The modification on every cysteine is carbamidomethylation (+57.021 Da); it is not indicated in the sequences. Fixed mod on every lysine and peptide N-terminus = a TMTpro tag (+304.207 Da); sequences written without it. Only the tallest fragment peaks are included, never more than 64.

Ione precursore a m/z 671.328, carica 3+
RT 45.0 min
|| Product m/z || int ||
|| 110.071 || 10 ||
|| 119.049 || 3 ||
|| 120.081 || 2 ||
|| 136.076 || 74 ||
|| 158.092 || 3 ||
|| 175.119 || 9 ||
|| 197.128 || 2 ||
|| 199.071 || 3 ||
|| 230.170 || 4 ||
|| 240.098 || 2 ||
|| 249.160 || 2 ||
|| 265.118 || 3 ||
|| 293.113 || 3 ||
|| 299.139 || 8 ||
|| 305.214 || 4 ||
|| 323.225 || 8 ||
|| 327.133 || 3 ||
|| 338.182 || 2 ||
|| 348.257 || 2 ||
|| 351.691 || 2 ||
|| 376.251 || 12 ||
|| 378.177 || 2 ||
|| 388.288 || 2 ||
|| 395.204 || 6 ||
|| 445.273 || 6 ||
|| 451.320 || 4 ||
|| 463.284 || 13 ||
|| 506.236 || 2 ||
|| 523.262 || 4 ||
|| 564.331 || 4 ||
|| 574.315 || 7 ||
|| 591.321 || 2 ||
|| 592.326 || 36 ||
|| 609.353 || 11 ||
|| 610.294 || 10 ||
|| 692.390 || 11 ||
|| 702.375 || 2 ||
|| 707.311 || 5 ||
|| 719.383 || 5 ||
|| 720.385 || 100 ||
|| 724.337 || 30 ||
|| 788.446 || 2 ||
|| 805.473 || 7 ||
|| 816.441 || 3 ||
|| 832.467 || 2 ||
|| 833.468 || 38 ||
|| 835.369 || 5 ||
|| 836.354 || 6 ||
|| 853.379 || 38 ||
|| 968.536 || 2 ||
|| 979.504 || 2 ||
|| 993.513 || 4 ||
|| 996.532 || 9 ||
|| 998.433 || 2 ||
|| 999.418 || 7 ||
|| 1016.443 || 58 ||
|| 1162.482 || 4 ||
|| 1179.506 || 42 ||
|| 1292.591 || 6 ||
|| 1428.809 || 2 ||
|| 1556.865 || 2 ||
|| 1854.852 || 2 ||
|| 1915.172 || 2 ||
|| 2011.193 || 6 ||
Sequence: ASEQIYYENSQGYR (99%)
Mods: only the fixed ones; Elemental formula: C82[13C]7H131N21[15N]2O30; Calculated monoisotopic mass: 2010.9608 Da; Share of listed intensity explained: 88%; Backbone bonds with an ion: 13 of 13; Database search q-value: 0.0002; Observed mass: 2010.962 Da; Order not fixed by the main ion series: none
Assignments:
136.076: imm. Y
158.092: y1-NH3
175.119: y1
265.118: internal YE-CO
293.113: internal YE
299.139: internal YY-CO
305.214: intact tag
327.133: internal YY
338.182: y2
348.257: a1
376.251: b1
378.177: y3-NH3
395.204: y3
445.273: b2-H2O
463.284: b2
506.236: y4-NH3
523.262: y4
564.331: a3
574.315: b3-H2O
592.326: b3
610.294: y5
692.390: a4
702.375: b4-H2O
707.311: y6-NH3
720.385: b4
724.337: y6
805.473: a5
816.441: b5-NH3
833.468: b5
835.369: y7-H2O
836.354: y7-NH3
853.379: y7
968.536: a6
979.504: b6-NH3
996.532: b6
998.433: y8-H2O
999.418: y8-NH3
1016.443: y8
1162.482: y9-NH3
1179.506: y9
1292.591: y10

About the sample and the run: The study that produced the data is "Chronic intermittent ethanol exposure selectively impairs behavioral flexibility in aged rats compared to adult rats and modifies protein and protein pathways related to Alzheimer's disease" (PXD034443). Sample: Rattus norvegicus. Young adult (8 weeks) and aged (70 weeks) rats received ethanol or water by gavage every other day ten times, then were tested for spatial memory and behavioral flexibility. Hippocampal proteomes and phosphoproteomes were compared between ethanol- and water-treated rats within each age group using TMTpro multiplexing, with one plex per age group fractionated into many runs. Conditions of this sample: material: hippocampus; time: young adult (8 weeks old at start); tmt mix: ethanol gavage and water gavage rats; fraction: 13. Peptides were generated by digestion with trypsin. Instrument for these spectra: Q Exactive HF.